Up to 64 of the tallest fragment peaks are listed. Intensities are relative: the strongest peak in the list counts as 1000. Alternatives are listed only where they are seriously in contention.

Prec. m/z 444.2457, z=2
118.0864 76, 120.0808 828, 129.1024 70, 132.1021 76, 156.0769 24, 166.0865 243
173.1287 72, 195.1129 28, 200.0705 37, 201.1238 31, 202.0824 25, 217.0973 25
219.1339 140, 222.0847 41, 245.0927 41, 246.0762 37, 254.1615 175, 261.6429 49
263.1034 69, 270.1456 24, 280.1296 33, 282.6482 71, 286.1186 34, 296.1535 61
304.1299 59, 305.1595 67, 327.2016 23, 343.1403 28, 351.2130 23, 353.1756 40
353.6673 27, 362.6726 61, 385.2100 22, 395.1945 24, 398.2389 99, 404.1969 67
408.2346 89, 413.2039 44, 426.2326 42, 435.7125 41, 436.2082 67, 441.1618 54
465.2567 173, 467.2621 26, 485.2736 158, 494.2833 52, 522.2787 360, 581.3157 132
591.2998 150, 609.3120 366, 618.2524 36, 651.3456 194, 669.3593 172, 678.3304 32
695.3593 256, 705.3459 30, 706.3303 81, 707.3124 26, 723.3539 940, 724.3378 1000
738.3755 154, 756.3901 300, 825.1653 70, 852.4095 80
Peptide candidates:
* KPTASPSSI 99%
PTMs: none; Molecular formula: C38H66N10O14; Calculated monoisotopic mass: 886.4760 Da; Mass error: +1.0 ppm; Protein match: Zinc finger RNA-binding protein (ZFR, Q96KR1); Protein positions: 441-449; Precursor neutral mass: 886.477 Da; Stretches of unproven order: K1-T3, P6-S7
Peaks accounted for:
118.0864 76 [none], 120.0808 828 [none], 129.1024 70 [none], 132.1021 76 [y1], 156.0769 24 [none], 166.0865 243 [none]
173.1287 72 [none], 195.1129 28 [none], 200.0705 37 [none], 201.1238 31 [y2-H2O], 202.0824 25 [none], 217.0973 25 [none]
219.1339 140 [y2], 222.0847 41 [none], 245.0927 41 [none], 246.0762 37 [none], 254.1615 175 [none], 261.6429 49 [none]
263.1034 69 [none], 270.1456 24 [none], 280.1296 33 [none], 282.6482 71 [none], 286.1186 34 [none], 296.1535 61 [none]
304.1299 59 [none], 305.1595 67 [none], 327.2016 23 [b3], 343.1403 28 [none], 351.2130 23 [none], 353.1756 40 [none]
353.6673 27 [none], 362.6726 61 [none], 385.2100 22 [y4-H2O], 395.1945 24 [none], 398.2389 99 [b4], 404.1969 67 [none]
408.2346 89 [none], 413.2039 44 [none], 426.2326 42 [none], 435.7125 41 [none], 436.2082 67 [none], 441.1618 54 [none]
465.2567 173 [none], 467.2621 26 [b5-H2O], 485.2736 158 [b5], 494.2833 52 [none], 522.2787 360 [none], 581.3157 132 [none]
591.2998 150 [none], 609.3120 366 [none], 618.2524 36 [none], 651.3456 194 [b7-H2O], 669.3593 172 [b7], 678.3304 32 [none]
695.3593 256 [none], 705.3459 30 [none], 706.3303 81 [none], 707.3124 26 [none], 723.3539 940 [none], 724.3378 1000 [none]
738.3755 154 [b8-H2O], 756.3901 300 [b8], 825.1653 70 [none], 852.4095 80 [none]
Probably mixed in: RPPGGGSNF (2+), giving y1 166.0865, b2 254.1615, y2 280.1296, b3 351.2130, b4 408.2346, b5 465.2567, b6 522.2787, b7 609.3120, b8 723.3539

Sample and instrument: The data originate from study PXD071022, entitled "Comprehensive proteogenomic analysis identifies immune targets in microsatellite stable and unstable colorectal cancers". Sample origin: Homo sapiens. Sample conditions: material: primary tumor tissue (colon); clinical group: mucinous adenocarcinoma; extract: HLA class I peptides (W6/32 immunoprecipitation). Protease digestion: not performed. Spectra from Orbitrap Ascend.